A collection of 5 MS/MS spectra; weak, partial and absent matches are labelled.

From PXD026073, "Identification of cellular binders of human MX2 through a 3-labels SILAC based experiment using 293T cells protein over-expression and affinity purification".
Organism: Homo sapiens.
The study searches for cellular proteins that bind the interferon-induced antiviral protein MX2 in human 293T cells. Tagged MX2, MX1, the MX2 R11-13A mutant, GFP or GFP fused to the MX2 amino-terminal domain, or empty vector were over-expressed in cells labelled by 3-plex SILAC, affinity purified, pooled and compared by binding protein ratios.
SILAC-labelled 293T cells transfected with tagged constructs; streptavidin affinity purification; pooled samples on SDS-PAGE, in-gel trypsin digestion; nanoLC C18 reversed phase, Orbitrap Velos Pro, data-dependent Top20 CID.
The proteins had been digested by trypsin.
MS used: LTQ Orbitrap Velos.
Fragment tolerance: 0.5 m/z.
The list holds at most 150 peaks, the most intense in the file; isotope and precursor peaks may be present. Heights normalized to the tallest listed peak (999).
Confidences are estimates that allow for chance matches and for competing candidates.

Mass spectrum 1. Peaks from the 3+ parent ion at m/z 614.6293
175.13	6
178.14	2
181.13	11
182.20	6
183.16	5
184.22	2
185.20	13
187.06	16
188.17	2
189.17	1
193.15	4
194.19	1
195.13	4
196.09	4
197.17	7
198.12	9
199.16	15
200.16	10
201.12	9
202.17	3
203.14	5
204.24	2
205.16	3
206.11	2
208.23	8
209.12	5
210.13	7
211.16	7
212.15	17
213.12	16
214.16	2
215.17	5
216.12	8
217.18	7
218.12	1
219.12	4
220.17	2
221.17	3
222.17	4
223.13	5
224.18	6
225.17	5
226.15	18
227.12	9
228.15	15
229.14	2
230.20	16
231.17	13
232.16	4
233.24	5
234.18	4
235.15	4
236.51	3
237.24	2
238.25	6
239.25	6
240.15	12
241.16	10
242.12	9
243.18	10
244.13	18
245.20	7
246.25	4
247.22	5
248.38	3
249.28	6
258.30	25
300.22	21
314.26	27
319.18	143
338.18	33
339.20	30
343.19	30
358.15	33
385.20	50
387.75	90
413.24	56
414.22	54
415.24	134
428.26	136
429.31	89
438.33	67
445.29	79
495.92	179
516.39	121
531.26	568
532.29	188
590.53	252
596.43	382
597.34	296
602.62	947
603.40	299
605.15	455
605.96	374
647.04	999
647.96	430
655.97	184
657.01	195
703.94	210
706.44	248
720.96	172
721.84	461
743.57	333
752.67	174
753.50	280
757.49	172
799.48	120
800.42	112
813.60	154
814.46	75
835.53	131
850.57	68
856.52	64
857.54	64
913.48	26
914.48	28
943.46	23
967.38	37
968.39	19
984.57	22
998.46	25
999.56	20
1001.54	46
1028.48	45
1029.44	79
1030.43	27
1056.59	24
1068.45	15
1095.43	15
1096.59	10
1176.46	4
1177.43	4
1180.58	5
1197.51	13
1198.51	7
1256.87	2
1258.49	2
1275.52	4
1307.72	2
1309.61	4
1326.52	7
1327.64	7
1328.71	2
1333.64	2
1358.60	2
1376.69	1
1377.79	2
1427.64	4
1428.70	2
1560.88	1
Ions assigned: 300.22 [y2-H2O], 387.75 [y6²⁺], 415.24 [y3], 495.92 [y8²⁺], 516.39 [y4], 590.53 [b12-H2O²⁺], 757.49 [y13²⁺], 850.57 [y15²⁺], 857.54 [y7-H2O], 967.38 [b10], 968.39 [b10 M+1]
Match: AASVHTVGEDTEETPHR(+6.02)
Probability: 99%
Runners-up: none in contention
Chemical formula: C69[13C]6H118N24O30 | Cleavages seen: 7 of 16

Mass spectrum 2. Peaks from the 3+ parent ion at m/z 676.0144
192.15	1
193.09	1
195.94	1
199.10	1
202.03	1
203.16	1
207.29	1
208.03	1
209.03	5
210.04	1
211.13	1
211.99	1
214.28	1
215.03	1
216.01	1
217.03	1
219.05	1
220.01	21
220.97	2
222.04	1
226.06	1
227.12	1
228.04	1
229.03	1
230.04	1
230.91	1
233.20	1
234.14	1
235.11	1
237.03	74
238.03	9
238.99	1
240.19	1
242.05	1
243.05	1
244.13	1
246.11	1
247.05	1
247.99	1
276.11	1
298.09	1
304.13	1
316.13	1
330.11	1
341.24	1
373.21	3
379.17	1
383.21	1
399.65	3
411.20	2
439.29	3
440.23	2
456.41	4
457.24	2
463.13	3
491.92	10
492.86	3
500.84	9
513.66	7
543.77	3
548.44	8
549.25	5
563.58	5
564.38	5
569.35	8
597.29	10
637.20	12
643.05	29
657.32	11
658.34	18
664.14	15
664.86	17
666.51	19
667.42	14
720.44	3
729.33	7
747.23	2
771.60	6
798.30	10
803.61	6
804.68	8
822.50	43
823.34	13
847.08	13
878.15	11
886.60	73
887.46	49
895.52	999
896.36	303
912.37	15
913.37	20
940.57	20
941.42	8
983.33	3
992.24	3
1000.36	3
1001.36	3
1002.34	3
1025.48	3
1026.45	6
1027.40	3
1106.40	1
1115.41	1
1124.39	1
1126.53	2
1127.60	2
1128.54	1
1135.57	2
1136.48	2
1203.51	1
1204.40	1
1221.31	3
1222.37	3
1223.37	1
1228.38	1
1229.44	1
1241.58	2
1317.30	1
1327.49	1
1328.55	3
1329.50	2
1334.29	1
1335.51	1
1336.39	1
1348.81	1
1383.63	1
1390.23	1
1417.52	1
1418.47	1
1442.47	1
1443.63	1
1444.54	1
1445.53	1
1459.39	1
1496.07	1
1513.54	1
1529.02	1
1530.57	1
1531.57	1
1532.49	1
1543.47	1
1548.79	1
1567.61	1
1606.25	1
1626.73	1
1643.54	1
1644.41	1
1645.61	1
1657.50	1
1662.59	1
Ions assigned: no assignments
Match: no peptide assigned

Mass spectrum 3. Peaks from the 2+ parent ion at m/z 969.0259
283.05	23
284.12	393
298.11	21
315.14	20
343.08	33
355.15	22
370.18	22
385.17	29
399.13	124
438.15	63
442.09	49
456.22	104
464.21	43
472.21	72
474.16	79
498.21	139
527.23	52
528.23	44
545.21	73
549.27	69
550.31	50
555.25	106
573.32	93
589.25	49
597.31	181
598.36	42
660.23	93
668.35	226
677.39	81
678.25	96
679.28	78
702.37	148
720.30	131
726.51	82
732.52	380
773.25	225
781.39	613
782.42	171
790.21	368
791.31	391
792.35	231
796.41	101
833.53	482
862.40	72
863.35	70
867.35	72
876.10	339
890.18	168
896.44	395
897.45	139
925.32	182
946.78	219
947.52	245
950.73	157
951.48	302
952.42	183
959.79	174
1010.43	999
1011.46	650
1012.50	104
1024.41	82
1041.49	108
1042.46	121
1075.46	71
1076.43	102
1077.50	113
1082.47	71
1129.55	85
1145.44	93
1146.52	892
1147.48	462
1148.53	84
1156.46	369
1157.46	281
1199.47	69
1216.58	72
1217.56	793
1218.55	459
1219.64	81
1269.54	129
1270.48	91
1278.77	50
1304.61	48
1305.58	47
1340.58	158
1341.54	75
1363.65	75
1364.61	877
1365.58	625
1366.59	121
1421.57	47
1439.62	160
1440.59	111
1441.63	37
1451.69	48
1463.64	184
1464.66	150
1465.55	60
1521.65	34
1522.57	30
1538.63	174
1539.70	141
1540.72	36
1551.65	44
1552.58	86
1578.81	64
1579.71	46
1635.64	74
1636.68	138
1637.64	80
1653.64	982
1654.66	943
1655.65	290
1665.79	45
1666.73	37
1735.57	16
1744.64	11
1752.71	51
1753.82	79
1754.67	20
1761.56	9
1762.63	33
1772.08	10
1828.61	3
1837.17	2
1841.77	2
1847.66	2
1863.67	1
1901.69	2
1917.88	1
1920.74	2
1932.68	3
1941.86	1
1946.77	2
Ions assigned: 284.12 [y2], 399.13 [y3], 474.16 [b5], 498.21 [y4], 545.21 [a6], 555.25 [b6-H2O], 573.32 [b6], 597.31 [y5], 598.36 [y5 M+1], 668.35 [y6], 702.37 [b7-H2O], 720.30 [b7], 732.52 [y13²⁺], 773.25 [b8-H2O], 781.39 [y7], 782.42 [y7 M+1], 790.21 [y14²⁺], 791.31 [b8], 792.35 [b8 M+1], 833.53 [y15²⁺], 890.18 [y16²⁺], 896.44 [y8], 897.45 [y8 M+1], 959.79 [parent-H2O²⁺], 1010.43 [y9], 1011.46 [y9 M+1], 1024.41 [b10-NH3], 1041.49 [b10], 1129.55 [y10-NH3], 1146.52 [y10], 1147.48 [y10 M+1], 1156.46 [b11], 1157.46 [b11 M+1], 1217.56 [y11], 1218.55 [y11 M+1], 1269.54 [b12], 1270.48 [b12 M+1], 1340.58 [b13], 1341.54 [b13 M+1], 1364.61 [y12], 1365.58 [y12 M+1], 1421.57 [b14-H2O], 1439.62 [b14], 1440.59 [b14 M+1], 1463.64 [y13], 1464.66 [y13 M+1], 1521.65 [b15-NH3], 1522.57 [b15-NH3 M+1], 1538.63 [b15], 1539.70 [b15 M+1], 1578.81 [y14], 1579.71 [y14 M+1], 1635.64 [b16-H2O], 1636.68 [b16-NH3], 1637.64 [b16-NH3 M+1], 1653.64 [b16], 1654.66 [b16 M+1], 1665.79 [y15], 1666.73 [y15 M+1], 1752.71 [b17]
Match: TGISDVFAK(+8.01)NDLAVVDVR(+10.01)
Probability: 99%
Runners-up: none in contention
Chemical formula: C72[13C]12H139N17[15N]6O28 | Cleavages seen: 16 of 17

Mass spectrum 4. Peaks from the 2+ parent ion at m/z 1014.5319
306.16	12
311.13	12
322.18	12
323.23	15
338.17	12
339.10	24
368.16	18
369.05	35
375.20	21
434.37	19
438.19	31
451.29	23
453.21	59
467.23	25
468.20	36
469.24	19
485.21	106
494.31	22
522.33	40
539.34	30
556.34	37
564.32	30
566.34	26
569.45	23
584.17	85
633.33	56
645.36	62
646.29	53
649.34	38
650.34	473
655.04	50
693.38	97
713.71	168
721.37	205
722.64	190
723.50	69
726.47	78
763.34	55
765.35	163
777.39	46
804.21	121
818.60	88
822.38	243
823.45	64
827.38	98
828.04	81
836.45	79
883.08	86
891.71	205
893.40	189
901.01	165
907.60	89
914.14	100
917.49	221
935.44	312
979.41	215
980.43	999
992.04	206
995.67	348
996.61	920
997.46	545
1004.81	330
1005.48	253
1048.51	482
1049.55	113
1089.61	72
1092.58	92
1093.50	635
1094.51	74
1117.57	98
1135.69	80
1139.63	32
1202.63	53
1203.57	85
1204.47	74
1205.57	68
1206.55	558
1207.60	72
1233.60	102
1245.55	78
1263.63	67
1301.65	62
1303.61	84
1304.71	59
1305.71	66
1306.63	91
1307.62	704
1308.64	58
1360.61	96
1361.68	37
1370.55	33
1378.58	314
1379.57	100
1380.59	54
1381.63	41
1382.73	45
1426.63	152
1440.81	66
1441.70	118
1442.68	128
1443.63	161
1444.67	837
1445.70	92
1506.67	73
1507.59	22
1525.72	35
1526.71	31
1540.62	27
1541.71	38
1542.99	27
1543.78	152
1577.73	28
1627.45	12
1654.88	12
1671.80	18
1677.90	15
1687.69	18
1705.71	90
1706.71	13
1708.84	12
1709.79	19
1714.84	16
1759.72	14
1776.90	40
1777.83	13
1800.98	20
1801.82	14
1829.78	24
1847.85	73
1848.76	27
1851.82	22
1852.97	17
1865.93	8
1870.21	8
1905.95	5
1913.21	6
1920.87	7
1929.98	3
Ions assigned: 339.10 [b3-H2O], 451.29 [y4], 467.23 [b4-H2O], 468.20 [b4-NH3], 485.21 [b4], 522.33 [y5], 556.34 [a5], 566.34 [b5-H2O], 584.17 [b5], 633.33 [y6-NH3], 650.34 [y6], 693.38 [a6], 721.37 [b6], 765.35 [y7], 804.21 [b7-H2O], 822.38 [b7], 823.45 [b7 M+1], 827.38 [y15-H2O²⁺], 836.45 [y15²⁺], 893.40 [y8], 901.01 [y16²⁺], 917.49 [b8-H2O], 935.44 [b8], 980.43 [y9], 1005.48 [parent-H2O²⁺], 1048.51 [b9], 1049.55 [b9 M+1], 1093.50 [y10], 1094.51 [y10 M+1], 1117.57 [b10-H2O], 1135.69 [b10], 1206.55 [y11], 1207.60 [y11 M+1], 1245.55 [b11-H2O], 1263.63 [b11], 1307.62 [y12], 1308.64 [y12 M+1], 1360.61 [b12-H2O], 1378.58 [b12], 1379.57 [b12 M+1], 1426.63 [y13-H2O], 1444.67 [y13], 1445.70 [y13 M+1], 1506.67 [b13], 1507.59 [b13 M+1], 1525.72 [y14-H2O], 1543.78 [y14], 1577.73 [b14], 1705.71 [b15], 1706.71 [b15 M+1], 1776.90 [b16], 1777.83 [b16 M+1], 1800.98 [y16], 1801.82 [y16 M+1], 1829.78 [b17-H2O], 1847.85 [b17], 1848.76 [b17 M+1]
Match: VQEQVHTLLSQDQAQAAR(+6.02)
Probability: 99%
Runners-up: none in contention
Chemical formula: C78[13C]6H140N28O30 | Cleavages seen: 16 of 17

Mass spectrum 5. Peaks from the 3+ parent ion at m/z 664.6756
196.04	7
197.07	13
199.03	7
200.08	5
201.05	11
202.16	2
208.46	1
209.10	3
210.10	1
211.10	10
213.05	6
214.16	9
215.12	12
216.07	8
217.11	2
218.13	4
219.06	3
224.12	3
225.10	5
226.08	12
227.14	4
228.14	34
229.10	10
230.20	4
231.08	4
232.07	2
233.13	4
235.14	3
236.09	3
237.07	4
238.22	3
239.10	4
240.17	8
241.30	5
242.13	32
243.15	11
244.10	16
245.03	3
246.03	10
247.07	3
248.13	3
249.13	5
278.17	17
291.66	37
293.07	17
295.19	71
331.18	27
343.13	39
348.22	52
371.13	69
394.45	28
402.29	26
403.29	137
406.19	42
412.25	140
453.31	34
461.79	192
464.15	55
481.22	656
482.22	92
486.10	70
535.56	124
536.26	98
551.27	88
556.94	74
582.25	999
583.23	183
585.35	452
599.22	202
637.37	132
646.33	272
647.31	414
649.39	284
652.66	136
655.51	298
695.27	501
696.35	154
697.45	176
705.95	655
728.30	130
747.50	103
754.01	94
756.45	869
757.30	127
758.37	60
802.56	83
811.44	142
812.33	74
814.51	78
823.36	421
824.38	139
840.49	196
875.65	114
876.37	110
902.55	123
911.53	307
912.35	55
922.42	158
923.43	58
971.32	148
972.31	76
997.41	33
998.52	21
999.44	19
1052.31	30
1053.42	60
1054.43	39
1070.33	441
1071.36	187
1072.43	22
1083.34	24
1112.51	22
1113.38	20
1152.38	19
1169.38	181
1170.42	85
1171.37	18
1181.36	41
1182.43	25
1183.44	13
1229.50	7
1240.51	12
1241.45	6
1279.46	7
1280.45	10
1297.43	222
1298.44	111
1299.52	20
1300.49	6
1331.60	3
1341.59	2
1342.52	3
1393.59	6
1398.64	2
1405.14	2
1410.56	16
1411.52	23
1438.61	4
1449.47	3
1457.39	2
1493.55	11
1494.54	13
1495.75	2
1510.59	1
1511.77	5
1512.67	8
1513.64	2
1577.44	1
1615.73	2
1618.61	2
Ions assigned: 242.13 [b3], 291.66 [y4²⁺], 295.19 [y2], 343.13 [a4], 348.22 [y5²⁺], 371.13 [b4], 412.25 [y6²⁺], 461.79 [y7²⁺], 464.15 [y3-NH3], 481.22 [y3], 482.22 [y3 M+1], 486.10 [b5], 535.56 [b10²⁺], 582.25 [y4], 583.23 [y4 M+1], 585.35 [b11²⁺], 599.22 [b6], 649.39 [b12²⁺], 695.27 [y5], 696.35 [y5 M+1], 697.45 [y11²⁺], 705.95 [b13²⁺], 728.30 [b7], 747.50 [b14-H2O²⁺], 754.01 [y12²⁺], 756.45 [b14²⁺], 802.56 [y13-H2O²⁺], 811.44 [y13²⁺], 823.36 [y6], 824.38 [y6 M+1], 840.49 [b15-H2O²⁺], 875.65 [y14²⁺], 902.55 [y15-H2O²⁺], 911.53 [y15²⁺], 922.42 [y7], 923.43 [y7 M+1], 971.32 [b9], 972.31 [b9 M+1], 1052.31 [b10-H2O], 1053.42 [b10-NH3], 1054.43 [b10-NH3 M+1], 1070.33 [b10], 1071.36 [b10 M+1], 1169.38 [b11], 1170.42 [b11 M+1], 1297.43 [b12], 1298.44 [b12 M+1]
Match: GLAEDIENEVVQITWNR(+6.02)
Probability: 99%
Runners-up: none in contention
Chemical formula: C80[13C]6H136N24O30 | Cleavages seen: 13 of 16